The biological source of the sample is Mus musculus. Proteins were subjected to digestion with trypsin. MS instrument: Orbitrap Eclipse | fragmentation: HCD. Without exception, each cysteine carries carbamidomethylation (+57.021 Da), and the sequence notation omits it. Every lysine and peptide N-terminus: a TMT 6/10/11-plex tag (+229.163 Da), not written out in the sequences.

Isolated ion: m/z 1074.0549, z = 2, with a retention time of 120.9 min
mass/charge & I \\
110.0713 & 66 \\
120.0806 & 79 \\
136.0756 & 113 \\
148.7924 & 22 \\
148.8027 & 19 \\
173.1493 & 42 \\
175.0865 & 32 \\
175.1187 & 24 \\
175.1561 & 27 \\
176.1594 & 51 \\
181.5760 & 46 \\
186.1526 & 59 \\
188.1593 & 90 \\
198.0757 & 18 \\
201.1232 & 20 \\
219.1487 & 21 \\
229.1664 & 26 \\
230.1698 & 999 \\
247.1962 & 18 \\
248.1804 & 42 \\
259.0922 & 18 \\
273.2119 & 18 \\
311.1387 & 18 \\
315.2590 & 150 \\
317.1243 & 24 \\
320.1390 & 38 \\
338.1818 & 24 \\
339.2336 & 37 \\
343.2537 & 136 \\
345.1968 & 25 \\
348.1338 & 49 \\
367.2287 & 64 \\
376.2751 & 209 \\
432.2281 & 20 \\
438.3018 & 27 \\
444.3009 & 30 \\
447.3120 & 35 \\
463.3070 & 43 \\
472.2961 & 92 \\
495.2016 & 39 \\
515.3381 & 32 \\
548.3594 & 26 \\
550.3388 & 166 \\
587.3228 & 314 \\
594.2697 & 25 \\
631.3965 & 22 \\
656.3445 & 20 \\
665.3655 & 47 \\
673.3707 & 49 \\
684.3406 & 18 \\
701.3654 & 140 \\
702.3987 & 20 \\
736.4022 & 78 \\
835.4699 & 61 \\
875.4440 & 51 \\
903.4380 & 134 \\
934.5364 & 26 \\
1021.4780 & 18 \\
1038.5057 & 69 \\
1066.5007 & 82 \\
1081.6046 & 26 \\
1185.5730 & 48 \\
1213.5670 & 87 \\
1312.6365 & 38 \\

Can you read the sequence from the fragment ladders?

Precursor at m/z 1074.0549 and 2+, hence neutral mass 2146.095 Da.

Beginning at water plus a proton (19.018), read the y ions from the C-terminus:
y1 376.2751: +357.2573 = K(+229.16)
y2 463.3070: +87.0319 = S
y3 550.3388: +87.0318 = S
y4 665.3655: +115.0267 = D
y5 736.4022: +71.0367 = A
y6 835.4699: +99.0677 = V
y7 934.5364: +99.0665 = V
y8 1081.6046: +147.0682 = F
Last y ion to MH+: 1065.50 = residues not identified by this step

The b series goes from the N-terminus, and its starting value is a proton (1.007):
b1 343.2537: +342.2464 = L/I with the terminal +229.16
b2 472.2961: +129.0424 = E
b3 587.3228: +115.0267 = D
b4 701.3654: +114.0426 = N
b ion 903.4380: +202.0726 = tentatively A + M, or D + S, order unknown
b ion 1066.5007: +163.0627 = Y
b ion 1213.5670: +147.0663 = F
b ion 1312.6365: +99.0695 = V

Result: LEDN{202.0726}YFVVADSSK, incomplete where a mass is shown. Leu and Ile weigh the same, so both are written L.

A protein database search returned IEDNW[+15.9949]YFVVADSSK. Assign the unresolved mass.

W[+15.9949] accounts for the 202.0726 gap (calc. 202.074).
The peptide's calculated mass is 2146.099 Da.

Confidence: 90%
Marked peaks: 120.08 Imm-F | 136.08 Imm-Y | 230.17 intact tag | 311.14 internal-YF | 315.26 a1 | 317.12 internal-NW[+15.9949] | 343.25 b1 | 376.28 y1 | 444.30 a2 | 463.31 y2 | 472.30 b2 | 550.34 y3 | 587.32 b3 | 665.37 y4 | 673.37 a4 | 684.34 b4-NH3 | 701.37 b4 | 736.40 y5 | 835.47 y6 | 875.44 a5 | 903.44 b5 | 934.54 y7 | 1038.51 a6 | 1066.50 b6 | 1081.60 y8 | 1185.57 a7 | 1213.57 b7 | 1312.64 b8